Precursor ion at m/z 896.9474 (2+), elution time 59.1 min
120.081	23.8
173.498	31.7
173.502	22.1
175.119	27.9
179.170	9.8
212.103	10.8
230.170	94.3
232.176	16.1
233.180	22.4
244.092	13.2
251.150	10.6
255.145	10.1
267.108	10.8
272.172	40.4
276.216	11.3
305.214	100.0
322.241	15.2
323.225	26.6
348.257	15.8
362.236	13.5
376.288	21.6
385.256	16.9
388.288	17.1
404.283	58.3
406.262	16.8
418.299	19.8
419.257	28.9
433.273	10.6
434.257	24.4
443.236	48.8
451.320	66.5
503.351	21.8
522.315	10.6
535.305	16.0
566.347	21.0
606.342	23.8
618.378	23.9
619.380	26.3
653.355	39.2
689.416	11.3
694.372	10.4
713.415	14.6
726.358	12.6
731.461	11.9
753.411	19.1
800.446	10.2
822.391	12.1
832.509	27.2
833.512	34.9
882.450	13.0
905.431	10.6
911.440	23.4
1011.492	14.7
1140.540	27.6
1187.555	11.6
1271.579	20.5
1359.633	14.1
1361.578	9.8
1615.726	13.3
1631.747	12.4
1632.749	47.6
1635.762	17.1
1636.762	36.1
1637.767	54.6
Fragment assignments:
y1+	175.119
y2+	272.172
y3+	385.256
y4+	522.315
y5+	653.355
y7+	911.440
y9+	1187.555
y11+	1359.633
b1+	434.257
b2+	535.305
b3+	606.342
b4+	753.411
b5+	882.450
b6+	1011.492
b7+	1140.540
b8+	1271.579
y2-NH3+	255.145
a1+	406.262
imm. F	120.081
tag ion	305.214
Suggested sequence: [+304.2071]-ETAFEEEMHLPR (prob. 99%)
Formula: C72[13C]7H122N18[15N]2O25S | Precursor error: +0.9 ppm | Bonds covered: 11 of 11 | Measured neutral mass: 1791.880 Da | Stretches of unproven order: none

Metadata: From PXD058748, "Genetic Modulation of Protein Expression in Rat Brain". The sample derives from Rattus norvegicus. The sample: material: whole brain. Protein digestion was performed with trypsin. Spectra were recorded on Orbitrap Fusion using HCD fragmentation.